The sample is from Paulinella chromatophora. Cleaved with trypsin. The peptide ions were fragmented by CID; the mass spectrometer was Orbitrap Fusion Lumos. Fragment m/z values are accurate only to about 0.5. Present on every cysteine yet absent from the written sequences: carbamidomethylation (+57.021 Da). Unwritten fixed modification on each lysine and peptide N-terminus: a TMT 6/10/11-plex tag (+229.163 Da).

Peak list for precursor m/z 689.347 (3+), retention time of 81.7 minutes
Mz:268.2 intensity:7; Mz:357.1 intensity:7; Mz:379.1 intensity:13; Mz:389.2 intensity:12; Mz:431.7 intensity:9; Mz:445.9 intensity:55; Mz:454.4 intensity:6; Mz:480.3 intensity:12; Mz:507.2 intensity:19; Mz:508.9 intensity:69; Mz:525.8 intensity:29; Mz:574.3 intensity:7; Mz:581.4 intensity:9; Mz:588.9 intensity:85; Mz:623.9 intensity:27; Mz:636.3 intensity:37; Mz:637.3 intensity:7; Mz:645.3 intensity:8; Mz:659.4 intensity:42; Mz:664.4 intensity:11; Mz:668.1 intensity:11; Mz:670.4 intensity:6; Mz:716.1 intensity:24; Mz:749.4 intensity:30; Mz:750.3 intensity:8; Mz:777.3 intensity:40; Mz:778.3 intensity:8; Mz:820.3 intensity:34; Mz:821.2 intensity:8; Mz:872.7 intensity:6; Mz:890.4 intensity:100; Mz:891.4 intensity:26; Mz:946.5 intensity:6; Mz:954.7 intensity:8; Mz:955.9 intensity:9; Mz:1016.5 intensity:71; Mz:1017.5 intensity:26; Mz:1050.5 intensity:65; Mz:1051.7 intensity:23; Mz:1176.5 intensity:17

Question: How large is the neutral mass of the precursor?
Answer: Taking the proton mass 1.00728 off the m/z and then multiplying by 3 gives 2065.019 Da.

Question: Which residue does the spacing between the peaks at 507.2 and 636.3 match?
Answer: It works out to 129.1, which fits glutamate (E) (residue mass 129.0).

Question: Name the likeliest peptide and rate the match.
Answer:
1) M[Oxidation]TGELICPVAIEQGM[Oxidation]R | 99%

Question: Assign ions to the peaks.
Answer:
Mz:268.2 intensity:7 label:b3++; Mz:357.1 intensity:7 label:unassigned; Mz:379.1 intensity:13 label:y3; Mz:389.2 intensity:12 label:b5++; Mz:431.7 intensity:9 label:unassigned; Mz:445.9 intensity:55 label:b6++; Mz:454.4 intensity:6 label:unassigned; Mz:480.3 intensity:12 label:unassigned; Mz:507.2 intensity:19 label:y4; Mz:508.9 intensity:69 label:y9++; Mz:525.8 intensity:29 label:b7++; Mz:574.3 intensity:7 label:b8++; Mz:581.4 intensity:9 label:unassigned; Mz:588.9 intensity:85 label:y10++; Mz:623.9 intensity:27 label:b9++; Mz:636.3 intensity:37 label:y5; Mz:637.3 intensity:7 label:y5 isotope; Mz:645.3 intensity:8 label:y11++; Mz:659.4 intensity:42 label:b10++; Mz:664.4 intensity:11 label:b4; Mz:668.1 intensity:11 label:unassigned; Mz:670.4 intensity:6 label:unassigned; Mz:716.1 intensity:24 label:b11++; Mz:749.4 intensity:30 label:y6; Mz:750.3 intensity:8 label:y6 isotope; Mz:777.3 intensity:40 label:b5; Mz:778.3 intensity:8 label:b5 isotope; Mz:820.3 intensity:34 label:y7; Mz:821.2 intensity:8 label:y7 isotope; Mz:872.7 intensity:6 label:b14++; Mz:890.4 intensity:100 label:b6; Mz:891.4 intensity:26 label:b6 isotope; Mz:946.5 intensity:6 label:b15++; Mz:954.7 intensity:8 label:unassigned; Mz:955.9 intensity:9 label:unassigned; Mz:1016.5 intensity:71 label:y9; Mz:1017.5 intensity:26 label:y9 isotope; Mz:1050.5 intensity:65 label:b7; Mz:1051.7 intensity:23 label:b7 isotope; Mz:1176.5 intensity:17 label:y10

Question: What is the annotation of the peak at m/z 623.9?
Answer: It is b9++ at m/z 623.9: the first 9 residues (MTGELICPV), charge 2+.

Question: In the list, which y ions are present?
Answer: y3, y4, y5, y6, y7, y9, y10 and y11.

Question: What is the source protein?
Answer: Elongation factor Tu (tufA, B1X4W6), residues 374 to 389; number of other genes with the same peptide: 1.

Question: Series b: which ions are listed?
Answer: b3, b4, b5, b6, b7, b8, b9, b10, b11, b14 and b15.